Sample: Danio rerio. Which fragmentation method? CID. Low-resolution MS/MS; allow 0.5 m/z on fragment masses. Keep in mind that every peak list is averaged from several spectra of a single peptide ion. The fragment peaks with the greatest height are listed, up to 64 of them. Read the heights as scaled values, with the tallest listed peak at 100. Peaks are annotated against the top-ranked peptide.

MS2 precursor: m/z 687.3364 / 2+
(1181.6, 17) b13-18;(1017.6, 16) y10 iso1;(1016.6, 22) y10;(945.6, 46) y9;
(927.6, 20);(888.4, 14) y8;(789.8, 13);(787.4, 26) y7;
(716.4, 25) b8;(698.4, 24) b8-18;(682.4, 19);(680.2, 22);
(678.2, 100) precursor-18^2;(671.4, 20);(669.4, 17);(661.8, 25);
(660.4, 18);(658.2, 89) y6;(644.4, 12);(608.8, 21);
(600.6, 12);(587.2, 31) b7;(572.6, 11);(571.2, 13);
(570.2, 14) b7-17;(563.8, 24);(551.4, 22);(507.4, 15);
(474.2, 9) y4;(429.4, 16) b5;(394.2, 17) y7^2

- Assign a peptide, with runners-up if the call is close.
  SAAQAGTEPSDAIR
Estimated confidence: 0.99

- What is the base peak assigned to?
  What appears at m/z 678.2 is precursor-18^2, namely the whole peptide after loss of water.

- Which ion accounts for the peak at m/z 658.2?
  That's y6 at m/z 658.2, in other words the last 6 residues (PSDAIR), charge 1+.

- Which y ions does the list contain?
  y4, y6, y7, y8, y9 and y10.